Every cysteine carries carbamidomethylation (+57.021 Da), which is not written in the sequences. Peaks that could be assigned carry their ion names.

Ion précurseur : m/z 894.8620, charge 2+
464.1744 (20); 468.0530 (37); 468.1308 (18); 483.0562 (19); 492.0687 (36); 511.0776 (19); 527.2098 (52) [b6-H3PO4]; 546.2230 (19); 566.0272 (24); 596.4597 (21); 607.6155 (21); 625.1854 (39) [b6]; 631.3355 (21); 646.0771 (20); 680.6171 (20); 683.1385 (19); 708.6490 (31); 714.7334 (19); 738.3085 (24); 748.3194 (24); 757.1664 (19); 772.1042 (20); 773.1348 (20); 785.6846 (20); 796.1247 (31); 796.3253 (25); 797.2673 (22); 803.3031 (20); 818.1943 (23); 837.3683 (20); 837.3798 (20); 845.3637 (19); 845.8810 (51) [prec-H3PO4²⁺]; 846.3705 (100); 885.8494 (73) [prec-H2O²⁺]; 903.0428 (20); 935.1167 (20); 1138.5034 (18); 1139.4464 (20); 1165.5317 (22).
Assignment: AEDGAT[+79.9663]PS[+79.9663]PSNETPKK (prob. 25%) / AEDGAT[+79.9663]PSPSNET[+79.9663]PKK (prob. 20%) / AEDGAT[+79.9663]PSPS[+79.9663]NETPKK (prob. 10%)
Measured neutral mass: 1787.709 Da

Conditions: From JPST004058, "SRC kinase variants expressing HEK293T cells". The sample analysed here came from Homo sapiens. The sample: strain: HEK293T; material: cell lysate; extract: TiO2 phosphopeptide enrichment. The peptides result from digestion with trypsin.